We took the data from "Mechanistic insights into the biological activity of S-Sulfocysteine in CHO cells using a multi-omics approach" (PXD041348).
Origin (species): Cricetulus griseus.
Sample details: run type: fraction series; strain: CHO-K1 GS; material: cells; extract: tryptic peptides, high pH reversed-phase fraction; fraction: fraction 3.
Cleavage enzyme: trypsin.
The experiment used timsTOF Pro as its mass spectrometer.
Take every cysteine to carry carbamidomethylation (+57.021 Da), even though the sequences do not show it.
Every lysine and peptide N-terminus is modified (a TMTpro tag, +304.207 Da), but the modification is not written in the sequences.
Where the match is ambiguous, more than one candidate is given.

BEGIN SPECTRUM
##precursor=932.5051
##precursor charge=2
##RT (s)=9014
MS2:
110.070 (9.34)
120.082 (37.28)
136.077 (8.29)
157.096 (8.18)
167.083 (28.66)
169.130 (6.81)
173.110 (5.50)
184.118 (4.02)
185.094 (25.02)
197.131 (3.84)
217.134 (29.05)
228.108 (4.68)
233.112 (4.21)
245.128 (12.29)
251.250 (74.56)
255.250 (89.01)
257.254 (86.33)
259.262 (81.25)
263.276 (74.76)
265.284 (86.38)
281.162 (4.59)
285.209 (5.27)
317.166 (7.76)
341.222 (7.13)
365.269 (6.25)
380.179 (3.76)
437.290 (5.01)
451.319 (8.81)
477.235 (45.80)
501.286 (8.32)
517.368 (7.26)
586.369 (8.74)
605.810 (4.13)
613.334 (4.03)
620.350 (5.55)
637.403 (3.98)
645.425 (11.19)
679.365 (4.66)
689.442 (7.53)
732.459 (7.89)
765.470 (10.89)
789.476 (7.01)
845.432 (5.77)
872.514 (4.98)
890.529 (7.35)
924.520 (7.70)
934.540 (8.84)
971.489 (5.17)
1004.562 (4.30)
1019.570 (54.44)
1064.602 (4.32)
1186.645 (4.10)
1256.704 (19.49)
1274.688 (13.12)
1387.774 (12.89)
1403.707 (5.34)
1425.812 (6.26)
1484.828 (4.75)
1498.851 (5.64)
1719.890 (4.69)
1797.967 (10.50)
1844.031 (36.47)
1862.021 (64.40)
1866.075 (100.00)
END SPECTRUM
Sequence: LVQSGTEPSALPFVD (99%)
Modified residues: only the fixed ones
Formula: C78[13C]7H135N17[15N]2O27
Precursor neutral mass: 1862.996 Da
Specificity: one end was not made by the enzyme
Fragment matches: 120.082 immonium F; 233.112 y2; 380.179 y3; 477.235 y4; 517.368 b2; 613.334 int PSALPF; 645.425 b3; 732.459 b4; 789.476 b5; 845.432 y8; 872.514 b6-H2O; 890.529 b6; 1019.570 b7; 1186.645 b9-NH3; 1274.688 b10; 1387.774 b11; 1484.828 b12